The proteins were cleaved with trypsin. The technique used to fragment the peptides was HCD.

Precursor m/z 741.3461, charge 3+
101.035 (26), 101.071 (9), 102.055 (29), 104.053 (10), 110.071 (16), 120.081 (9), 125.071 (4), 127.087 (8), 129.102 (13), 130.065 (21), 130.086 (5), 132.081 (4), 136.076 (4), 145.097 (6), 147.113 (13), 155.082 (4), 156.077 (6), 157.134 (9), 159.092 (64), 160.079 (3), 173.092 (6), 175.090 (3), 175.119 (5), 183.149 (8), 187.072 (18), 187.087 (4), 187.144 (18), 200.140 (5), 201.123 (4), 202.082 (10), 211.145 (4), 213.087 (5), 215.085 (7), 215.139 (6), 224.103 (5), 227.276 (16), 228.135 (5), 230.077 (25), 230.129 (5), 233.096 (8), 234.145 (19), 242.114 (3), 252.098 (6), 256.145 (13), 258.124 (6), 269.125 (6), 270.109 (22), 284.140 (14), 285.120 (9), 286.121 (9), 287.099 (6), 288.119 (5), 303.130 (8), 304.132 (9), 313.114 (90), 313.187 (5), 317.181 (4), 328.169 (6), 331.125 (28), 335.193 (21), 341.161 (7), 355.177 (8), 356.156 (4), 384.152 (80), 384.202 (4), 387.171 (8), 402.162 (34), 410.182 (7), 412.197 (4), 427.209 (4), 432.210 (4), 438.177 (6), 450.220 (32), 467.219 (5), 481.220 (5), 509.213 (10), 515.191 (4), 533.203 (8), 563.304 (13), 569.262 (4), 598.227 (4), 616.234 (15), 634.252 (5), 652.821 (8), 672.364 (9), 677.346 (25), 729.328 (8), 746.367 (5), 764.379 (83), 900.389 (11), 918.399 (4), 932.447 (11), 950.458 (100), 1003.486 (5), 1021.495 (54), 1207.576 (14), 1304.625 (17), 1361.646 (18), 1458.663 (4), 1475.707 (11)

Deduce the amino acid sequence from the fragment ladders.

The precursor at m/z 741.3461, charge 3+, has a neutral mass of 2221.016 Da.

y series | from C-terminus | start H2O + H+ (19.018):
y1 147.113: +128.095 = K
y2 234.145: +87.032 = S
y3 335.193: +101.048 = T
y4 450.220: +115.027 = D
y5 563.304: +113.084 = L/I
y6 677.346: +114.042 = N
y7 764.379: +87.033 = S
y8 950.458: +186.079 = W
y9 1021.495: +71.037 = A
y10 1207.576: +186.081 = W
y11 1304.625: +97.049 = P
y12 1361.646: +57.021 = G
From the end of the y ladder to the whole peptide (MH+): 860.38 = residues not identified by this step

b series (read from the N-terminus; start 1.007, a proton):
b1 101.035: +100.028 = G with the terminal +43.01
b2 230.077: +129.042 = E
b3 331.125: +101.048 = T
b4 402.162: +71.037 = A
b5 533.203: +131.041 = M
b6 634.252: +101.049 = T
b? 918.399: +284.147 = a gap that may be F + H, or Q + R (this step gives no order)

Between the cleavages of b 634.252 and y 1361.646, by the precursor mass: 227.13 = a gap that may be A + R, or L/I + N, or Q + V (this step gives no order)

Combined: [Carbamyl]-GETAMT[227.13 Da]GPWAWSNLDTSK. These steps give only the mass of each gap. Leu and Ile weigh the same, so both are written L.

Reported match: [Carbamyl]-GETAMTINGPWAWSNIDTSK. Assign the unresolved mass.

The gap of 227.13 is IN, calculated 227.127.
Its calculated mass is 2221.011 Da, and the precursor gives 2221.016.

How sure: fairly high, 85%
Peak annotations:
101.035,b1
102.055,E immonium
104.053,M immonium
127.087,int(GP-CO)
129.102,y1-H2O
130.086,y1-NH3
145.097,int(TA-CO)
147.113,y1
155.082,int(GP)
173.092,int(TA)
187.144,int(TI-CO)
200.140,int(IN-CO)
202.082,a2
215.085,int(MT-H2O)
215.139,int(TI)
228.135,int(IN)
230.077,b2
230.129,int(WA-CO)
233.096,int(MT)
234.145,y2
256.145,int(PW-CO)
258.124,int(WA)
269.125,int(NGP)
284.140,int(PW)
286.121,int(TAM-H2O)
303.130,a3
304.132,int(TAM)
313.114,b3-H2O
317.181,y3-H2O
331.125,b3
335.193,y3
341.161,int(GPW)
355.177,int(PWA)
384.152,b4-H2O
402.162,b4
412.197,int(GPWA)
432.210,y4-H2O
450.220,y4
467.219,y8-NH3^2+
515.191,b5-H2O
533.203,b5
563.304,y5
616.234,b6-H2O
634.252,b6
652.821,y11^2+
677.346,y6
729.328,b7-H2O
746.367,y7-H2O
764.379,y7
900.389,b9-H2O
918.399,b9
932.447,y8-H2O
950.458,y8
1003.486,y9-H2O
1021.495,y9
1207.576,y10
1304.625,y11
1361.646,y12